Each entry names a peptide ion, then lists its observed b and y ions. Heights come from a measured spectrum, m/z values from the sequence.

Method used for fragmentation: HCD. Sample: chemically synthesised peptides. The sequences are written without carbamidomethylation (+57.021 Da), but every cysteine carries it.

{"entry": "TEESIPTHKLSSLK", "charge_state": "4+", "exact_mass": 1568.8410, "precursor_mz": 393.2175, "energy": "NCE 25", "moz": [147.113, 231.098, 260.197, 337.538, 347.229, 360.140, 406.753, 434.261, 447.172, 447.258, 457.277, 475.252, 505.803, 512.259, 547.345, 560.256, 562.345, 605.861, 675.440, 758.357, 812.499, 913.547, 1010.599], "abundance": [139, 242, 13, 315, 15, 74, 177, 62, 172, 10, 182, 14, 1000, 9, 75, 13, 25, 34, 87, 83, 103, 37, 11], "ion": ["y1", "b2", "y2", "y9³⁺", "y3", "b3", "y7²⁺", "y4", "b4", "y12³⁺", "y8²⁺", "b13³⁺", "y9²⁺", "b9²⁺", "y5", "b5", "y10²⁺", "y11²⁺", "y6", "b7", "y7", "y8", "y9"]}

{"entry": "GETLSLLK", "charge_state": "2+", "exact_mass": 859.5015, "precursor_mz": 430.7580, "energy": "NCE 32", "moz": [147.113, 187.071, 260.197, 287.202, 288.119, 373.281, 460.313, 573.397, 674.445], "abundance": [516, 616, 481, 30, 136, 187, 867, 382, 1000], "ion": ["y1", "b2", "y2", "y5²⁺", "b3", "y3", "y4", "y5", "y6"]}

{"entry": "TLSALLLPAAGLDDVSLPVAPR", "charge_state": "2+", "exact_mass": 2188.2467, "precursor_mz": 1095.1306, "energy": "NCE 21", "moz": [175.119, 215.139, 272.172, 302.171, 343.209, 373.208, 442.277, 486.292, 539.330, 599.376, 652.414, 712.460, 739.446, 795.946, 809.513, 838.515, 852.488, 880.550, 909.030, 944.549, 951.587, 953.541, 988.065, 1008.609, 1068.568, 1121.693, 1181.652, 1236.720, 1238.674, 1309.711, 1351.747, 1380.748, 1450.815, 1477.801, 1537.847, 1590.885, 1650.931, 1703.969, 1817.053, 1847.052, 1918.090], "abundance": [4, 5, 91, 4, 88, 23, 6, 94, 449, 375, 41, 495, 83, 44, 10, 32, 9, 23, 12, 2, 68, 22, 9, 17, 39, 14, 20, 4, 133, 38, 4, 22, 26, 1000, 15, 119, 57, 37, 3, 15, 11], "ion": ["y1", "b2", "y2", "b3", "y3", "b4", "y4", "b5", "y5", "b6", "y6", "b7", "y7", "y16²⁺", "b8", "y8", "y17²⁺", "b9", "y18²⁺", "y19²⁺", "b10", "y9", "y20²⁺", "b11", "y10", "b12", "y11", "b13", "y12", "y13", "b14", "y14", "b15", "y15", "b16", "y16", "b17", "y17", "y18", "b19", "b20"]}

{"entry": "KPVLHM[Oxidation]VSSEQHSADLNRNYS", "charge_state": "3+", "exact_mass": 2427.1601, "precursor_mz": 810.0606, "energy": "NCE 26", "moz": [226.155, 325.223, 438.307, 539.257, 562.792, 575.366, 588.773, 626.821, 652.803, 653.300, 695.351, 738.867, 760.840, 766.384, 774.385, 831.899, 853.890, 881.411, 888.441, 927.408, 952.448, 995.937, 1039.480, 1052.479, 1102.013, 1124.577, 1150.540, 1176.539, 1252.635], "abundance": [243, 242, 422, 126, 140, 238, 650, 236, 361, 406, 734, 596, 207, 615, 339, 480, 198, 486, 188, 234, 570, 469, 1000, 379, 212, 127, 242, 233, 147], "ion": ["b2", "b3", "b4", "y4", "b10²⁺", "b5", "y10²⁺", "b11²⁺", "y11²⁺", "y5", "b12²⁺", "b13²⁺", "y13²⁺", "y6", "b14²⁺", "b15²⁺", "y15²⁺", "y7", "b16²⁺", "y16²⁺", "y8", "y17²⁺", "y9", "y18²⁺", "y19²⁺", "b10", "y20²⁺", "y10", "b11"]}